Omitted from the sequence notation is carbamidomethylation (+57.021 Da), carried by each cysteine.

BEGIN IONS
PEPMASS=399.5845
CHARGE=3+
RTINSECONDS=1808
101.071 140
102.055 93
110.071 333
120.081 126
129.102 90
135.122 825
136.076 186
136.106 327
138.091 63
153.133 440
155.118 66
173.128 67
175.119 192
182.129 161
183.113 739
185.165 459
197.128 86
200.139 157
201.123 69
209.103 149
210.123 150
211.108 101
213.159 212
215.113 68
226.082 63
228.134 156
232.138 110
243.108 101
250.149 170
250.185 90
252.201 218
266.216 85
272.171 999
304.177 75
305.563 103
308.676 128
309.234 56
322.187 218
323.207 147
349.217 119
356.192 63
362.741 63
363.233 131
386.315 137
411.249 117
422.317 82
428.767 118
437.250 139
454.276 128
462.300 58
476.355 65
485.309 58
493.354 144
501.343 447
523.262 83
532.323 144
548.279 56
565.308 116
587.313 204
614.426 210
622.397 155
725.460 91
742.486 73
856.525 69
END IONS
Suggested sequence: QVLNQIDK(+6)VK(+6)
Confidence: 0.99
Alternative assignments: nothing close
Molecular formula: C40[13C]12H93N15O16
Bonds covered: 8 of 9
Protein: Alpha-2-HS-glycoprotein (Ahsg, P29699)
Location: 58-67
Taxon: Mus musculus
Residues whose order the peaks leave open: Q1-V2
Marked peaks:
mz,ion
153.13,y(1)
252.20,y(2)
386.32,y(3)
501.34,y(4)
614.43,y(5)
742.49,y(6)
856.53,y(7)
428.77,y(7)++
485.31,y(8)++
228.13,b(2)
135.12,y(1)-H2O
136.11,y(1)-NH3
725.46,y(6)-NH3
362.74,y(6)-H2O++
363.23,y(6)-NH3++
210.12,b(2)-H2O
211.11,b(2)-NH3
323.21,b(3)-H2O
437.25,b(4)-H2O
565.31,b(5)-H2O
101.07,a(1)
200.14,a(2)
349.22,internal DK(+6)V
356.19,internal LNQ
462.30,internal IDK(+6)V

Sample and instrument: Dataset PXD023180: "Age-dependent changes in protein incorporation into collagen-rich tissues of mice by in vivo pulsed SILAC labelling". In terms of species, the sample is from Mus musculus. Experimental condition: treatment: pulsed SILAC heavy lysine diet. The sample was digested using trypsin. Precursors were fragmented using HCD.